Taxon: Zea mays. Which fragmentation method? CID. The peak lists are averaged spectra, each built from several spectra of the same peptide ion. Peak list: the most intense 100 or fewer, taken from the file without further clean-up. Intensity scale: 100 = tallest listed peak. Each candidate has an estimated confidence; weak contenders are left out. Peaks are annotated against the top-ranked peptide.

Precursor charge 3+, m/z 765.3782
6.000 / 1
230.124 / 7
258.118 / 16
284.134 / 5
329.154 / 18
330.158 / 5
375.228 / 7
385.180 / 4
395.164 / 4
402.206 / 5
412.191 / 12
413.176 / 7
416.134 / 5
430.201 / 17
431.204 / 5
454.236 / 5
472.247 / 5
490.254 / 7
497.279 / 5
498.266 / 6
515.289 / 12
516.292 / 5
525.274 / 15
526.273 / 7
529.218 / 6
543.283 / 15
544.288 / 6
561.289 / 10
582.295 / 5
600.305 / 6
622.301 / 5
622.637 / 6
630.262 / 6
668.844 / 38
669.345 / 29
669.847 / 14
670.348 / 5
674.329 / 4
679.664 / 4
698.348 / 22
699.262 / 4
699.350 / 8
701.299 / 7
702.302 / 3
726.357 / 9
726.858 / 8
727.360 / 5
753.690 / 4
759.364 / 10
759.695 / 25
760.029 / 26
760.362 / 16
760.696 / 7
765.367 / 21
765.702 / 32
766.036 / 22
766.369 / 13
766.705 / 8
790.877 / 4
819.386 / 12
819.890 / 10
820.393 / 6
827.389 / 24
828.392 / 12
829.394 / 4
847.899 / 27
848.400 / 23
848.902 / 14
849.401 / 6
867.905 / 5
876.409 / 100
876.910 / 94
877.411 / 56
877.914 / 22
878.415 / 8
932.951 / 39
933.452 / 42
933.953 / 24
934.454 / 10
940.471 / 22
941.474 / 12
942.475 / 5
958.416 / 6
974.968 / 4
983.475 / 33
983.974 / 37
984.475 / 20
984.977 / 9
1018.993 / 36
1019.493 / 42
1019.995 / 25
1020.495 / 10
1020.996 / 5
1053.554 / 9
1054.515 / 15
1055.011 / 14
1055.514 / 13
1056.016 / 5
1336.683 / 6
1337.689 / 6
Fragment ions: y3 +LSR at 375.228, y4 +D at 490.254, y5 +A at 561.289, y6 +H at 698.348, y7 +E at 827.389, y8 +L at 940.471, y9 +L at 1053.554, y11 +PW at 1336.683, y11(2+) at 668.844, y12(2+) +D at 726.357, y13(2+) +E at 790.877, y14(2+) +G at 819.386, y15(2+) +G at 847.899, y16(2+) +G at 876.409, y17(2+) +L at 932.951, y18(2+) +T at 983.475, y19(2+) +A at 1018.993, y19(3+) at 679.664, y20(2+) +A at 1054.515, b2 +WA at 258.118, b3 +A at 329.154, b4 +T at 430.201, b5 +L at 543.283, b6 +G at 600.305, b10 at 958.416, y4-H2O at 472.247, y18-NH3(2+) at 974.968, b4-H2O at 412.191, b5-H2O at 525.274, b6-H2O at 582.295, a2 at 230.124, a4 at 402.206, a5 at 515.289, precursor-H2O(3+) at 759.364, precursor-NH3(3+) at 759.695, precursor(3+) at 765.367, internal PW at 284.134, b3+i at 330.158, b4+i at 431.204, a5+i at 516.292, b5-H2O+i at 526.273, b5+i at 544.288, y11(2+)+i at 669.345, y11(2+)+2i at 669.847, y11(2+)+3i at 670.348, y6+i at 699.350, y12(2+)+i at 726.858, y12(2+)+2i at 727.360, precursor-NH3(3+)+i at 760.029, precursor-NH3(3+)+2i at 760.362, precursor-NH3(3+)+3i at 760.696, precursor(3+)+i at 765.702, precursor(3+)+2i at 766.036, precursor(3+)+3i at 766.369, y14(2+)+i at 819.890, y14(2+)+2i at 820.393, y7+i at 828.392, y7+2i at 829.394, y15(2+)+i at 848.400, y15(2+)+2i at 848.902, y15(2+)+3i at 849.401, y16(2+)+i at 876.910, y16(2+)+2i at 877.411, y16(2+)+3i at 877.914, y17(2+)+i at 933.452, y17(2+)+2i at 933.953, y17(2+)+3i at 934.454, y8+i at 941.474, y8+2i at 942.475, y18(2+)+i at 983.974, y18(2+)+2i at 984.475, y18(2+)+3i at 984.977, y19(2+)+i at 1019.493, y19(2+)+2i at 1019.995, y19(2+)+3i at 1020.495, y20(2+)+i at 1055.011, y20(2+)+2i at 1055.514, y20(2+)+3i at 1056.016, y11+i at 1337.689
ID: WAATLGGGEDPWLLEHADLSR (99%)
Chemical formula: C103H152N28O32
Intensity explained: 93%
Residues the ladder does not order: P11-W12, L19-R21